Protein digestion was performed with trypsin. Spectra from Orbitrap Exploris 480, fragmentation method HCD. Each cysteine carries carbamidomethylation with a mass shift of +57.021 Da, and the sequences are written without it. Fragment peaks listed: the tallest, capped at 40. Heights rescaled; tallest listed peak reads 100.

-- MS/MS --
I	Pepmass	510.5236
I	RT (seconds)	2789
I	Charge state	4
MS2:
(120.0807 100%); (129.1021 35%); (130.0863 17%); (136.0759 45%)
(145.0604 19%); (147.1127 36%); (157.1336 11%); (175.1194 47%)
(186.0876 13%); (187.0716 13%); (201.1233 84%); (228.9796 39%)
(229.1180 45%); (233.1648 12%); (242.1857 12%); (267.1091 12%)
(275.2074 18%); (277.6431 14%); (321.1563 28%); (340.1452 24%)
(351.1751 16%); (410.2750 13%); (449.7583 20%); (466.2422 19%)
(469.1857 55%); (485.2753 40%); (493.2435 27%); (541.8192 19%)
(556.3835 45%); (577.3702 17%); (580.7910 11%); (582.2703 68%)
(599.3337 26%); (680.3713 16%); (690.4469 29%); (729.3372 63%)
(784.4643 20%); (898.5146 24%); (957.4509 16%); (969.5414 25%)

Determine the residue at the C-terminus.
Residue: lysine (K).

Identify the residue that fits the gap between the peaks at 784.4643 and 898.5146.
A difference of 114.0503 is observed; it matches asparagine (N), residue mass 114.0429.

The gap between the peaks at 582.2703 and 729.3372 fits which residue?
Gap 147.0669: phenylalanine (F), residue mass 147.0684.

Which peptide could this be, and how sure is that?
MAHEIFIDLANNNPALKK
Estimated probability: 99%

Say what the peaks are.
120.0807 → Imm-F
201.1233 → int(ID-CO)
582.2703 → b5
729.3372 → b6
469.1857 → b4
229.1180 → int(ID)
556.3835 → y5
485.2753 → y9 2+
147.1127 → y1
129.1021 → y1-H2O
599.3337 → y11 2+
969.5414 → y9
898.5146 → y8
340.1452 → b3
784.4643 → y7
449.7583 → y8 2+
541.8192 → y10 2+
275.2074 → y2
130.0863 → y1-NH3
957.4509 → b8
410.2750 → int(PALK)
186.0876 → int(AN)
267.1091 → int(HE)
242.1857 → int(LK)

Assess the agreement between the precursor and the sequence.
Using the theoretical m/z of 510.5240, one obtains an error of -0.8 ppm.